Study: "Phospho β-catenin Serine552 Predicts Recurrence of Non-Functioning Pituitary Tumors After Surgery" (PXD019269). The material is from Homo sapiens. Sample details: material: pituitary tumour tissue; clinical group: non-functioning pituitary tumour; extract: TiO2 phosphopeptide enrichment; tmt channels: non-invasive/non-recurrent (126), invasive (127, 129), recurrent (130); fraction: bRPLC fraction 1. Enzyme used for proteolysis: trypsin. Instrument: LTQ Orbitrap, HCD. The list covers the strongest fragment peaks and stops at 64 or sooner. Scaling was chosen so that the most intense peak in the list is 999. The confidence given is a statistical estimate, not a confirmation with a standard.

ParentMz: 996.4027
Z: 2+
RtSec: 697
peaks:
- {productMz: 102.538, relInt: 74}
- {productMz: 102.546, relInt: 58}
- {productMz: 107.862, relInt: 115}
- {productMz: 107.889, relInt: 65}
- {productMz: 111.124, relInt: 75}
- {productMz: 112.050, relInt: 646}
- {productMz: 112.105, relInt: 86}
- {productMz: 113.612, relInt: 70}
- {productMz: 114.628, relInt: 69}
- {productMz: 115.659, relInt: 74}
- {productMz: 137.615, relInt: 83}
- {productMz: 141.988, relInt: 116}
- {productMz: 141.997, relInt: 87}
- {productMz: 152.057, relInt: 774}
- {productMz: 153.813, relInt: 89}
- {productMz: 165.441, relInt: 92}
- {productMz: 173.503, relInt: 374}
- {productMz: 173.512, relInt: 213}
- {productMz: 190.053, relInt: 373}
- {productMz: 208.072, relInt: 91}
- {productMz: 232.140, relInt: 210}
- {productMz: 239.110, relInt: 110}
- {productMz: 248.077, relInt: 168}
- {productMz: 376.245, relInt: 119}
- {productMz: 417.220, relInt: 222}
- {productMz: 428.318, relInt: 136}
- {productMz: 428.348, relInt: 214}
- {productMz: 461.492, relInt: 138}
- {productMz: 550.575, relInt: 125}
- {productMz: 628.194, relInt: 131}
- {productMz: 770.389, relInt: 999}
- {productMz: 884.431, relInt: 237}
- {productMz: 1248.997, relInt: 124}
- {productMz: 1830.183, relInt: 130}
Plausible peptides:
1) [Acetyl]-M[Oxidation]EENNDSTENPQQGQGR	0.90
Modified residues: acetylation on the N-terminus and oxidation on M1 | Formula: C75H118N26O36S | Theoretical neutral mass: 1990.7923 Da | Backbone bonds with an ion: 5 of 16 | Source protein: Rho GTPase-activating protein 24 (ARHGAP24, Q8N264) | Residues: 1-17 | Precursor neutral mass: 1990.791 Da | Residues whose order the peaks leave open: E2-E9, P11-Q13, G14-Q15, G16-R17
Ion assignments: b1 at 190.053 | y2 at 232.140 | y4 at 417.220 | y7 at 770.389 | y8 at 884.431